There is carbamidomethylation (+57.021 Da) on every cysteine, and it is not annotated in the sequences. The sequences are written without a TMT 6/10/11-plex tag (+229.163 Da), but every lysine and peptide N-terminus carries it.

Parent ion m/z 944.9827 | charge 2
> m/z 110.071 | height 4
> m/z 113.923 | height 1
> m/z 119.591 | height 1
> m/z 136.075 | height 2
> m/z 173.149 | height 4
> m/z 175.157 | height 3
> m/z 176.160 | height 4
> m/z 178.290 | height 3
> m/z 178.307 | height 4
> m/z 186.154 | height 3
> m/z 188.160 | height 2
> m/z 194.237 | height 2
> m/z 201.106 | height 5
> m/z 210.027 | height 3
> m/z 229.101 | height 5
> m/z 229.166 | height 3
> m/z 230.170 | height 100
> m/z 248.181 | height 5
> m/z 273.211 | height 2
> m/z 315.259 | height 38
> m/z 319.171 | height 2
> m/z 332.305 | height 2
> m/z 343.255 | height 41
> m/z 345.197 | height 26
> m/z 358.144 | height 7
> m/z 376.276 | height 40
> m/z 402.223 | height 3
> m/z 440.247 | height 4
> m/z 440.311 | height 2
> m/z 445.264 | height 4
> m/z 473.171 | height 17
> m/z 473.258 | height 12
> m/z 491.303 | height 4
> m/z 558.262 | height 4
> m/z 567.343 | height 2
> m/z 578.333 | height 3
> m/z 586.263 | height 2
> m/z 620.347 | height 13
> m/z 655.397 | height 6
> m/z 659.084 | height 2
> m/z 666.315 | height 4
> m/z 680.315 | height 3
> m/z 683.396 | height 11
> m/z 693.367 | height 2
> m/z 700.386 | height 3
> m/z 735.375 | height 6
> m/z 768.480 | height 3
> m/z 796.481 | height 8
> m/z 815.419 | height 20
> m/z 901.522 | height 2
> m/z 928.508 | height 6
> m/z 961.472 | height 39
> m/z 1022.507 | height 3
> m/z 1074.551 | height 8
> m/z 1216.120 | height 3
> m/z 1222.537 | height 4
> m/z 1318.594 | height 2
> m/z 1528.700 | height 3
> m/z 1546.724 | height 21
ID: IPMEDIPEDEDK
Estimated confidence: confident
Monoisotopic mass: 1887.9541 Da
Error: -1.7 ppm
Intensity explained: 70%
Cleavages seen: 9 of 11
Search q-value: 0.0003
Protein match: 1-acyl-sn-glycerol-3-phosphate acyltransferase delta (Agpat4, Q8K4X7)
Protein positions: 258-269
Neutral mass: 1887.951 Da
Peaks accounted for: 201.106 (internal-PM-CO); 229.101 (internal-PM); 230.170 (cleaved tag); 315.259 (a1); 343.255 (b1); 358.144 (internal-PME); 376.276 (y1); 440.311 (b2); 473.171 (internal-PMED); 491.303 (y2); 620.347 (y3); 700.386 (b4); 735.375 (y4); 815.419 (b5); 928.508 (b6); 961.472 (y6); 1074.551 (y7); 1528.700 (y11-H2O); 1546.724 (y11)

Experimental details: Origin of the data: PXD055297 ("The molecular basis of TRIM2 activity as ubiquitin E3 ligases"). Species in the dataset: Homo sapiens and Mus musculus. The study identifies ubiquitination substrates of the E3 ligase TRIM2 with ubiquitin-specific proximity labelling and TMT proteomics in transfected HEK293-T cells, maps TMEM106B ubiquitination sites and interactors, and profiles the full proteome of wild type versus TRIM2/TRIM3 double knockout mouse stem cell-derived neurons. Experimental condition: method: TMT isobaric labelling, high pH reversed-phase fractionation, nanoLC-MS/MS DDA; fraction: fraction 7. Protein cleavage by trypsin. Fragmented by HCD.